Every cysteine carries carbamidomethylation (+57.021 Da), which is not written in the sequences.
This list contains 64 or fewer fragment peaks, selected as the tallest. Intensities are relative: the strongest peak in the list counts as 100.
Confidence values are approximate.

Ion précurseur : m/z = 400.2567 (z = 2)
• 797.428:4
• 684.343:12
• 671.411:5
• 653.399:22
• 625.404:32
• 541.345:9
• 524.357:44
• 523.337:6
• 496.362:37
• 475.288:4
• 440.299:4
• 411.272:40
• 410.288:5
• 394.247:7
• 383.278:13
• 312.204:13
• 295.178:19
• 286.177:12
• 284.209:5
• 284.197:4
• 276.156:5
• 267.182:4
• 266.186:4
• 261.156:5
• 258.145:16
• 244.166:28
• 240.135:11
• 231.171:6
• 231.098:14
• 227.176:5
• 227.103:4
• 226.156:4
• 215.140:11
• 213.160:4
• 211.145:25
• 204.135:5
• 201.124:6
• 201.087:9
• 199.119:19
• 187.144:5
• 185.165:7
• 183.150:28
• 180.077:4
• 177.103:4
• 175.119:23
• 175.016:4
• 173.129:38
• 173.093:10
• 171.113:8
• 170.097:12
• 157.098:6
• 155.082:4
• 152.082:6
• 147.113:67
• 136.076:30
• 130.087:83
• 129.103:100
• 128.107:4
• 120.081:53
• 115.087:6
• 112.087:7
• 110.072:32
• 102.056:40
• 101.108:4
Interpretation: KKGPLEK [fair]; PKVAKEK [speculative]
Neutral mass: 798.499 Da
Assignments under the best match: 101.108 (a1), 102.056 (immonium E), 129.103 (y1-H2O), 130.087 (y1-NH3), 147.113 (y1), 258.145 (y2-H2O), 276.156 (y2), 383.278 (a4), 394.247 (b4-NH3), 411.272 (b4), 496.362 (a5), 524.357 (b5), 625.404 (a6), 653.399 (b6), 671.411 (y6)

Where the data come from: This sample is of Equus caballus origin. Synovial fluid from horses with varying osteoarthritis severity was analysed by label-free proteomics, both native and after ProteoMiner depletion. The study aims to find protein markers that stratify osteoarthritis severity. Recorded for this sample: material: synovial fluid; extract: ProteoMiner depleted. The protein sample was treated with trypsin for digestion. Instrument = Q Exactive.